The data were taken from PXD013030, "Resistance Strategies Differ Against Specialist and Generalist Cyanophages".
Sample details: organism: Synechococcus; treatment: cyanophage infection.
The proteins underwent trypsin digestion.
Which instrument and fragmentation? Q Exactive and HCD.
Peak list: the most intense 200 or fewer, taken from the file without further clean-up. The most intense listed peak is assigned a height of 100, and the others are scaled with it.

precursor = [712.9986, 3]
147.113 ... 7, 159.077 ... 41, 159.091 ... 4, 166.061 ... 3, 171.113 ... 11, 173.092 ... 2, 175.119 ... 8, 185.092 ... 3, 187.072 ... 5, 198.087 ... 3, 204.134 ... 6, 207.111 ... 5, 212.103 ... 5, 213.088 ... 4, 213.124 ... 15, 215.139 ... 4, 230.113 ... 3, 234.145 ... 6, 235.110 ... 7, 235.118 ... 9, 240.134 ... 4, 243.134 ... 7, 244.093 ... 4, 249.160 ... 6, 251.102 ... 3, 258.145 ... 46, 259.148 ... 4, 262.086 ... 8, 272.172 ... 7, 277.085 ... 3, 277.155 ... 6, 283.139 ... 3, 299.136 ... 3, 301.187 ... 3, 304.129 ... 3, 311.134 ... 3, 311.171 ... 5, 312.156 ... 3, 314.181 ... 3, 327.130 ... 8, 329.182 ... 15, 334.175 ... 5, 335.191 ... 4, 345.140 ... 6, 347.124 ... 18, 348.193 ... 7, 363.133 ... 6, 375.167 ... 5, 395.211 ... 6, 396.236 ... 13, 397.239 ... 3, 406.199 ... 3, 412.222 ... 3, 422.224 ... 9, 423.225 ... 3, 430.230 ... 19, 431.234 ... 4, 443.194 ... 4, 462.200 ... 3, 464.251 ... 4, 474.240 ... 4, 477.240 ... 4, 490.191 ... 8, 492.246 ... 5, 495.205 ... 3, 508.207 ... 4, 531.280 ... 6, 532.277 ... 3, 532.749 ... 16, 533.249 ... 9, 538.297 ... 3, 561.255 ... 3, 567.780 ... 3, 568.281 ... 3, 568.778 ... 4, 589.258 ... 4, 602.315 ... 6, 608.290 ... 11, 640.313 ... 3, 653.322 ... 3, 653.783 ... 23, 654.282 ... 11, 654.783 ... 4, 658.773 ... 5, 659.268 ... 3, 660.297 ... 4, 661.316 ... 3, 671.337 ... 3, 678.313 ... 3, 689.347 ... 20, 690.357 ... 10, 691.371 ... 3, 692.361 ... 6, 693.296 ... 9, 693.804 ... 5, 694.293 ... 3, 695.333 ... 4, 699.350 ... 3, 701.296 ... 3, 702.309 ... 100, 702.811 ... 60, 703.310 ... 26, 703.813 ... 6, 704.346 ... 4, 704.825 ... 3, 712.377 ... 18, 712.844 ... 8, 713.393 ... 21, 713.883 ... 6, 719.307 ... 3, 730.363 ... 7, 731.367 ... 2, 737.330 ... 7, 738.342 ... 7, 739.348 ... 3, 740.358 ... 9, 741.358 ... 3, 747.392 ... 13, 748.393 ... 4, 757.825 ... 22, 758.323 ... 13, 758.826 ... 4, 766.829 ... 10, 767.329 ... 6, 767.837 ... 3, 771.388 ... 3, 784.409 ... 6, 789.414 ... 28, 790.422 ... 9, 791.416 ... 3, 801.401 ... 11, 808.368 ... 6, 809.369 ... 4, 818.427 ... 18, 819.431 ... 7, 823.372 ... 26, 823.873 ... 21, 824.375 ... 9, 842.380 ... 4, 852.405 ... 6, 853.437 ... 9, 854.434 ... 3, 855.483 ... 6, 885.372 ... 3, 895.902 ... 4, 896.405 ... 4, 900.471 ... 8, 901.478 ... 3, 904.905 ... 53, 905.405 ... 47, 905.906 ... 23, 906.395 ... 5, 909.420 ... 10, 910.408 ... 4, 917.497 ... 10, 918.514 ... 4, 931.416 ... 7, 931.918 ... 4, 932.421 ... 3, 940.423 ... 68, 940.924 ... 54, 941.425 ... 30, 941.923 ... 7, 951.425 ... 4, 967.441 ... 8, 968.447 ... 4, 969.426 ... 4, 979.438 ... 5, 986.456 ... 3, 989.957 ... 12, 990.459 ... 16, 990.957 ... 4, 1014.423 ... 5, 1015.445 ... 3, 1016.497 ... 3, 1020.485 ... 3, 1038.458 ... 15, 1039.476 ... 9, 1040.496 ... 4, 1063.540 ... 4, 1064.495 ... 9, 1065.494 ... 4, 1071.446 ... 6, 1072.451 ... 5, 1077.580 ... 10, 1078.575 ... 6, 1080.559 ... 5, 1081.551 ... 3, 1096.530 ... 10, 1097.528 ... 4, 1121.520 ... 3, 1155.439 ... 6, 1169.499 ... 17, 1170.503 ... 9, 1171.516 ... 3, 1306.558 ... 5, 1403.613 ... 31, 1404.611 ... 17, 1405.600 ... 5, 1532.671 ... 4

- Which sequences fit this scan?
  SAVAYLEPHMETAEGESTSK
Probability correct: 0.99

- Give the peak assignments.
  147.113 y1; 159.077 b2; 171.113 AV internal; 173.092 TA internal; 187.072 EG internal; 215.139 LE-CO internal; 234.145 y2; 235.118 PH internal; 240.134 b3-H2O; 243.134 LE internal; 249.160 YL-CO internal; 258.145 b3; 259.148 b3 M+1; 277.155 YL internal; 301.187 a4; 311.171 b4-H2O; 329.182 b4; 334.175 VAY internal; 335.191 y3; 348.193 AYL internal; 406.199 YLE internal; 422.224 y4; 423.225 y4 M+1; 464.251 a5; 474.240 b5-H2O; 492.246 b5; 495.205 EPHM internal; 608.290 y6; 653.783 y12++; 654.282 y12++ M+1; 654.783 y12++ M+2; 702.309 y13++; 702.811 y13++ M+1; 703.310 y13++ M+2; 703.813 y13++ M+3; 737.330 y7; 757.825 y14-H2O++; 758.323 y14-H2O++ M+1; 758.826 y14-H2O++ M+2; 766.829 y14++; 767.329 y14++ M+1; 767.837 y14++ M+2; 808.368 y8; 809.369 y8 M+1; 823.372 y15++; 823.873 y15++ M+1; 824.375 y15++ M+2; 895.902 y16-H2O++; 896.405 y16-H2O++ M+1; 904.905 y16++; 905.405 y16++ M+1; 905.906 y16++ M+2; 909.420 y9; 931.416 y17-H2O++; 931.918 y17-H2O++ M+1; 932.421 y17-H2O++ M+2; 940.423 y17++; 940.924 y17++ M+1; 941.425 y17++ M+2; 941.923 y17++ M+3; 989.957 y18++; 990.459 y18++ M+1; 990.957 y18++ M+2; 1038.458 y10; 1169.499 y11; 1170.503 y11 M+1; 1171.516 y11 M+2; 1306.558 y12; 1403.613 y13; 1404.611 y13 M+1